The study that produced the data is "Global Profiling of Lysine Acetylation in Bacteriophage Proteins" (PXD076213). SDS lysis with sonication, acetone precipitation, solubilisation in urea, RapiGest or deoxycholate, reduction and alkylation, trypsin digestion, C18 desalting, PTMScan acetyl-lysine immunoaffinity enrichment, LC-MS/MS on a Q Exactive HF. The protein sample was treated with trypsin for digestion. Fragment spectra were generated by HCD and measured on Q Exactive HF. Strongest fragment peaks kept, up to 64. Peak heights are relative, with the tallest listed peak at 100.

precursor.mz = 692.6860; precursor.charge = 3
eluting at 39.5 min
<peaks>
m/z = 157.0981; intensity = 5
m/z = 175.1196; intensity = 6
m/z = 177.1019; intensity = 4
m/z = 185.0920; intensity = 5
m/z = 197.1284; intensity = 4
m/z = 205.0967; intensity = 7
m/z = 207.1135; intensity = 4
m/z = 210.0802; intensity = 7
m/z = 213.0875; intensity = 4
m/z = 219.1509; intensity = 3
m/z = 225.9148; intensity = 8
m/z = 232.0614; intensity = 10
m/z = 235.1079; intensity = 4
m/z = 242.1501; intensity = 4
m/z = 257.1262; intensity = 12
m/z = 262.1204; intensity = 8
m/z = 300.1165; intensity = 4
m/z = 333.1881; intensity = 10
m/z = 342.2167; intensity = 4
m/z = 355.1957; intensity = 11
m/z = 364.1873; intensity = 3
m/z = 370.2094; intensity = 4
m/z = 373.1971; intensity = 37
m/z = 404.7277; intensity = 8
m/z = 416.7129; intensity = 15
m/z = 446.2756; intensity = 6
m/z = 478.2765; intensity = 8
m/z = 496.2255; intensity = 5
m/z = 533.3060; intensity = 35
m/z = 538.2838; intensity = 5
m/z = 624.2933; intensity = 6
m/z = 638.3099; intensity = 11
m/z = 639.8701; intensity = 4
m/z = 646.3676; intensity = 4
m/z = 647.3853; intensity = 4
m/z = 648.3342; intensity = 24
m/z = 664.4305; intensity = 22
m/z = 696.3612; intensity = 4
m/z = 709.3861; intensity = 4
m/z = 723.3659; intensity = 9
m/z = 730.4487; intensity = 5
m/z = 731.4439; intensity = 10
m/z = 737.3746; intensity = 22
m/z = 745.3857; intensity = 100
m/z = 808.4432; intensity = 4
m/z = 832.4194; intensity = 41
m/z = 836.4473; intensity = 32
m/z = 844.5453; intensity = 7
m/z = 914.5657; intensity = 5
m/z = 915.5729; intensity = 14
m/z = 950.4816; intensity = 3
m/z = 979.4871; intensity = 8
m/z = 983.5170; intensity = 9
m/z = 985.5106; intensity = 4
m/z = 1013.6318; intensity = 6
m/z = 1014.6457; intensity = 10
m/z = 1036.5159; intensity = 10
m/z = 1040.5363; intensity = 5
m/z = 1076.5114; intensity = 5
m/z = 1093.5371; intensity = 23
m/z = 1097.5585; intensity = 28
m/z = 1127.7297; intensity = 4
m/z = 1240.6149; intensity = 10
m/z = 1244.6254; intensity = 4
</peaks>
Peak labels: 157.0981 int SP-CO, 175.1196 y1, 177.1019 int FG-CO, 185.0920 int SP, 205.0967 int FG, 207.1135 int FS-CO, 213.0875 int PD, 235.1079 int FS, 242.1501 b3, 262.1204 int FGG, 333.1881 y3, 364.1873 y7-H2O 2+, 373.1971 y7 2+, 416.7129 y8 2+, 446.2756 y4, 478.2765 b5, 533.3060 y5, 638.3099 b6, 648.3342 y6, 709.3861 a7, 737.3746 b7, 745.3857 y7, 832.4194 y8, 836.4473 b8, 979.4871 y9, 983.5170 b9, 1036.5159 y10, 1040.5363 b10, 1076.5114 y11-NH3, 1093.5371 y11, 1097.5585 b11, 1244.6254 b12
Leading candidate: IGAVHC(+57.02)VVFGGFSPDSLASR
Chance of being right: 99%
Modified residues: carbamidomethylation on C6; Monoisotopic mass: 2075.0258 Da; Bond coverage: 15 of 19; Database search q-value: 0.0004